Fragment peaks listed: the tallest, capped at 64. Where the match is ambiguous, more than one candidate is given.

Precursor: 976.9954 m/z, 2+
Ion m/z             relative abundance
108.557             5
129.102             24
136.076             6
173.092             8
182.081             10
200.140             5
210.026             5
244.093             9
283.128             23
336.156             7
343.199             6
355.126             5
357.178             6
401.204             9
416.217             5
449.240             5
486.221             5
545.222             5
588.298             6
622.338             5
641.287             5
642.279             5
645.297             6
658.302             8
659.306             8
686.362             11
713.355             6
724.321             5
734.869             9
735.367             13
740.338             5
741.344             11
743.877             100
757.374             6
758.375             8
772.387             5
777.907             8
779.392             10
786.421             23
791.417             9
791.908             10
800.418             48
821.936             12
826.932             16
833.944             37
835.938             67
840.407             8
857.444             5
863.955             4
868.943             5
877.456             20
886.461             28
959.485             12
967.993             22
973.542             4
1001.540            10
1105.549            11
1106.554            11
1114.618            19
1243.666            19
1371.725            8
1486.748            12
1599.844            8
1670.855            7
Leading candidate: KASETQRSLLEQDLATY, probability 99%
Elemental formula: C83H137N23O31; Precursor error: -4.5 ppm; Explained intensity: 66%; Backbone bonds with an ion: 10 of 16; Species: Homo sapiens; Stretches of unproven order: K1-A2, S3-E4, T5-L9
Interpreted peaks: 743.877 -> b13^2 | 835.938 -> b15^2 | 800.418 -> b14^2 | 886.461 -> b16^2 | 283.128 -> y2 | 967.993 -> parent-18^2 | 877.456 -> b16-18^2 | 1243.666 -> b11 | 1114.618 -> b10 | 826.932 -> b15-18^2 | 735.367 -> b13-17^2 | 1486.748 -> b13 | 686.362 -> b12^2 | 791.908 -> b14-17^2 | 1001.540 -> b9 | 182.081 -> y1 | 734.869 -> b13-18^2 | 401.204 -> internal DLAT | 244.093 -> internal QD | 791.417 -> b14-18^2 | 173.092 -> internal AT | 1599.844 -> b14 | 1371.725 -> b12 | 1670.855 -> b15 | 336.156 -> y3-18 | 357.178 -> internal QDL | 136.076 -> immonium Y | 200.140 -> b2 | 449.240 -> y4-18 | 622.338 -> b11^2 | 486.221 -> internal LEQD | 416.217 -> b4 | 973.542 -> a9

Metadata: The sample was prepared from Homo sapiens. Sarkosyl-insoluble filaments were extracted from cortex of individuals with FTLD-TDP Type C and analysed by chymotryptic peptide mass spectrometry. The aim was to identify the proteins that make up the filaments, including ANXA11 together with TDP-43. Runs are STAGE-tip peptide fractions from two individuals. The protease used was chymotrypsin. Instrument: Q Exactive Plus, HCD.